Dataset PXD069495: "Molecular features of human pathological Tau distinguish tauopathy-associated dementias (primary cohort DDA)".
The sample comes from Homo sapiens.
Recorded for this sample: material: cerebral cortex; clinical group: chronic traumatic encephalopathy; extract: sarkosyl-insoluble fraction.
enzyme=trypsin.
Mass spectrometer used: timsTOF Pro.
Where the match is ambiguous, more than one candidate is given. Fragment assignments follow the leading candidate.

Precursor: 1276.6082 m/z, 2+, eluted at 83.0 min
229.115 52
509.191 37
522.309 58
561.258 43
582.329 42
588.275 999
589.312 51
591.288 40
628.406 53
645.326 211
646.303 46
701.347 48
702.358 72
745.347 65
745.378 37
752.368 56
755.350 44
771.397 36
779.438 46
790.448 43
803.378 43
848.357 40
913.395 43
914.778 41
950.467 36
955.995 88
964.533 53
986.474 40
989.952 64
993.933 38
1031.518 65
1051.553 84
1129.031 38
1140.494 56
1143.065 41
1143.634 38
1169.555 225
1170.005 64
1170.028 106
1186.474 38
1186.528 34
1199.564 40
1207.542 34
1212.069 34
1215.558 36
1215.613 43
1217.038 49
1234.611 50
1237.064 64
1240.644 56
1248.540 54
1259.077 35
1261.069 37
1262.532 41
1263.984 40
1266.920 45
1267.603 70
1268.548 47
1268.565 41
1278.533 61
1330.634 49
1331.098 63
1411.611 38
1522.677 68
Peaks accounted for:
| m/z | ion |
|---|---|
| 588.28 | y5 |
| 701.35 | y6 |
| 1522.68 | y13 |
| 1169.56 | y21++ |
| 645.33 | b6 |
| 1267.60 | precursor-H2O++ |
Possible peptides:
1) TLPFGESQVAIC(pam)DGNFTIPDNSR (0.55)
2) other (0.45)